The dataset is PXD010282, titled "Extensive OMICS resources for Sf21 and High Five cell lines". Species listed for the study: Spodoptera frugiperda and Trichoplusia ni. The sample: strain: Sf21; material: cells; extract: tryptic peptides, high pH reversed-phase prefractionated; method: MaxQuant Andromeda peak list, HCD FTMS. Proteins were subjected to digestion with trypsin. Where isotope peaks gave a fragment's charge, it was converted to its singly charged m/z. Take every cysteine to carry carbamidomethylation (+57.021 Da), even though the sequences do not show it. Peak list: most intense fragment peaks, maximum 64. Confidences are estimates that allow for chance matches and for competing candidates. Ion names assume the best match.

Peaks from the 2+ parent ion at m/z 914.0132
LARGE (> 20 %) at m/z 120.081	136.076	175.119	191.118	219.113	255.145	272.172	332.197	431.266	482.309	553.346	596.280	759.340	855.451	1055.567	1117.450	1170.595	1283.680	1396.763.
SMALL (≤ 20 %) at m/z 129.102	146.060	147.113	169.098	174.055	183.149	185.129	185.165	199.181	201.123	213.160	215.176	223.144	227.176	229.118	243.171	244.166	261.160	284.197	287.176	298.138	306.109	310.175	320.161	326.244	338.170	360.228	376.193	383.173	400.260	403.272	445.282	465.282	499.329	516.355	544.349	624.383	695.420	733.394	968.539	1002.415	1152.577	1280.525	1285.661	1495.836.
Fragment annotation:
332.197  b3
1170.595  y11
219.113  b2
1396.763  y13
482.309  y4
1283.680  y12
1055.567  y10
855.451  y8
553.346  y5
175.119  y1
272.172  y2
431.266  b4
120.081  imm. F
255.145  y2-NH3
191.118  a2
968.539  y9
213.160  LV internal
624.383  y6
695.420  y7
1495.836  y14
185.165  LV-CO internal
544.349  b5
403.272  a4
201.123  SL internal
261.160  FL internal
360.228  FLV internal
169.098  AP internal
326.244  LVL internal
199.181  LL-CO internal
227.176  LL internal
516.355  a5
229.118  LD internal
1152.577  y11-H2O
465.282  y4-NH3
Ranked matches:
1. AFLVLLDSLCAAAPLPR (99%)
Modifications: only the fixed ones
Molecular formula: C84H139N21O22S
Calculated mass: 1826.0124 Da
Backbone bonds with an ion: 14 of 16
Residues whose order the peaks leave open: A1-F2, P14-L15